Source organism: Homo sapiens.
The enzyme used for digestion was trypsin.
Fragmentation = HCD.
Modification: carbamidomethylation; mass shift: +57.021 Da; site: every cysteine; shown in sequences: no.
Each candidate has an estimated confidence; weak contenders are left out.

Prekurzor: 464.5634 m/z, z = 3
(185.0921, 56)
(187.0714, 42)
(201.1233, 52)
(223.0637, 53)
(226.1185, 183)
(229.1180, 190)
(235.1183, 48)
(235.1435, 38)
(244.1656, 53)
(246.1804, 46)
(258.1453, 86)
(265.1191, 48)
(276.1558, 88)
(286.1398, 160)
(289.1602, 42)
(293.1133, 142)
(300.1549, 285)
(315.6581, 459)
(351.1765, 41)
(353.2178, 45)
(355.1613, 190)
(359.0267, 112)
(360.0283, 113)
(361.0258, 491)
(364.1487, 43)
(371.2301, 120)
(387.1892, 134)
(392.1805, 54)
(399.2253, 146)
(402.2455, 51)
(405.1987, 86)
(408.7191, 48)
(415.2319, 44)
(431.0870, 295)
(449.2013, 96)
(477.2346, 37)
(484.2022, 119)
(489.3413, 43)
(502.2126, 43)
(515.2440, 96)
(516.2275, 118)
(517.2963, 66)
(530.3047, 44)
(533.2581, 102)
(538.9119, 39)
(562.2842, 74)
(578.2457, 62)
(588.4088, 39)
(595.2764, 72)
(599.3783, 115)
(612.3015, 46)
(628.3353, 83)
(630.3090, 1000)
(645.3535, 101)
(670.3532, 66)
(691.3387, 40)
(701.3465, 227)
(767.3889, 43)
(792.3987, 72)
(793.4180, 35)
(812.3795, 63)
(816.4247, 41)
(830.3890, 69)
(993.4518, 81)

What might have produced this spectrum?
* IDAVYEAPQEEK | secure, 99%

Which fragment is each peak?
y5 (630.31), y5^2 (315.66), b3 (300.15), y6 (701.35), int. PQE (355.16), b2 (229.12), int. PQ (226.12), int. DAV (286.14), b4 (399.23), int. YE (293.11), y3-H2O (387.19), a4 (371.23), int. PQEE (484.20), y4-NH3 (516.23), y4 (533.26), int. DAVY (449.20), y4-H2O (515.24), y2 (276.16), y3 (405.20), y2-H2O (258.15), y8 (993.45), b5 (562.28), y7 (830.39), y7-H2O (812.38), int. VYE (392.18), a2 (201.12), int. YE-CO (265.12), y5-H2O (612.30), int. YEA (364.15), int. DA (187.07), y6^2 (351.18)

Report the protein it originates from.
72 kDa type IV collagenase (MMP2, P08253), residues 520 to 531.

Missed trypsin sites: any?
No.

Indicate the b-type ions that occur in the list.
b2, b3, b4 and b5.